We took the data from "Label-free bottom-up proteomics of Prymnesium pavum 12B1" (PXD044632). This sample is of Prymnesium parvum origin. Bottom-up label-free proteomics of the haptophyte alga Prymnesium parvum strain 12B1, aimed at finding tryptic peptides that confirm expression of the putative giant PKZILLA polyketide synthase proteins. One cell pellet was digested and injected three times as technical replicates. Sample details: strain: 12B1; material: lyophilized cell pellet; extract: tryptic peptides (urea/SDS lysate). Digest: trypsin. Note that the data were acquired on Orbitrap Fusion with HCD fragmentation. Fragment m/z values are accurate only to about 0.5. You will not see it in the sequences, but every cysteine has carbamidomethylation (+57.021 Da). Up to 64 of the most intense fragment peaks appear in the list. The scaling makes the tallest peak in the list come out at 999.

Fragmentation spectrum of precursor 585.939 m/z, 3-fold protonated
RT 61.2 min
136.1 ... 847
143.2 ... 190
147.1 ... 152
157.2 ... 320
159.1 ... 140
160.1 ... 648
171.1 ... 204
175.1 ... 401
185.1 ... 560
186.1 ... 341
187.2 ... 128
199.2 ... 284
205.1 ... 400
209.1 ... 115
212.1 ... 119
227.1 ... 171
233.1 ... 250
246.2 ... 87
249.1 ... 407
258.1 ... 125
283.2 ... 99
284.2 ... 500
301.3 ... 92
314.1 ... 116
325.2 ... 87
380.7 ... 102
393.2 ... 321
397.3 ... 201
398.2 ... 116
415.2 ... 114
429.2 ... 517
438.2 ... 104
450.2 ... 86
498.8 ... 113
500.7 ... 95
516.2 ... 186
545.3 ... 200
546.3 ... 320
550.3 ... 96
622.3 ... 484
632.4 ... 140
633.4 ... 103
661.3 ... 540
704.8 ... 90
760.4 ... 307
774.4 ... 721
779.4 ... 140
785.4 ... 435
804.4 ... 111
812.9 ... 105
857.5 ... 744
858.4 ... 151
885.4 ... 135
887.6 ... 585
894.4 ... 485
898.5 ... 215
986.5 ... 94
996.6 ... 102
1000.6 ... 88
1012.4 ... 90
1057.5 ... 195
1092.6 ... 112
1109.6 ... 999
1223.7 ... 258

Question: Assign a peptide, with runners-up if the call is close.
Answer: MTDGKNPNLYNDFAR [near certain]

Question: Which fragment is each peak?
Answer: 1109.6 is y9; 136.1 is immonium Y; 622.3 is y5; 785.4 is y6; 175.1 is y1; 205.1 is a2; 393.2 is y3; 157.2 is y1-18; 1223.7 is y10; 233.1 is b2; 898.5 is y7; 516.2 is b5-17; 812.9 is y14^2+; 1012.4 is y8; 704.8 is y12^2+; 246.2 is y2; 450.2 is y7^2+